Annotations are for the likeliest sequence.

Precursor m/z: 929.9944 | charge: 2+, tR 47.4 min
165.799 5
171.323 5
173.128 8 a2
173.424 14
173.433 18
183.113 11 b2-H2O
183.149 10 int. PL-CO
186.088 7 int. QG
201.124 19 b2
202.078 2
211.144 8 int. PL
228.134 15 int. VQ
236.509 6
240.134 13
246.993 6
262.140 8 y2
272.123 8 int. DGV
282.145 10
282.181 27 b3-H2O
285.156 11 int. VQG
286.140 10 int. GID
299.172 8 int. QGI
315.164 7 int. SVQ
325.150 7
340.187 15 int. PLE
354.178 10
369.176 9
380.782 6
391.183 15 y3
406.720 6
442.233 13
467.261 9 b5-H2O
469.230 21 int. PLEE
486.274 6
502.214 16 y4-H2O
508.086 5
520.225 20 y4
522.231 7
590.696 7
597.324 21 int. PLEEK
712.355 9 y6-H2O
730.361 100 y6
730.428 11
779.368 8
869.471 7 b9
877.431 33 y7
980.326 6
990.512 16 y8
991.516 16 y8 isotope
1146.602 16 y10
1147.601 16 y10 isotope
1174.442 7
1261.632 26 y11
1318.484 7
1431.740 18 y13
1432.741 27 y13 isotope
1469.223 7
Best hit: ISVQGIDGVLFPLEEKD
Assignment confidence: very strong
PTMs: none
Formula: C84H135N19O28
Mass error: +1.0 ppm
Bond coverage: 10 of 16
Observed mass: 1857.974 Da
Cleavage: one end was not made by the enzyme
Stretches of unproven order: I1-S2, V3-Q4, G5-I6, G8-V9, P12-L13, K16-D17

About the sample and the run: The enzyme used for digestion was trypsin. Precursors were fragmented using HCD; instrument: Orbitrap Fusion.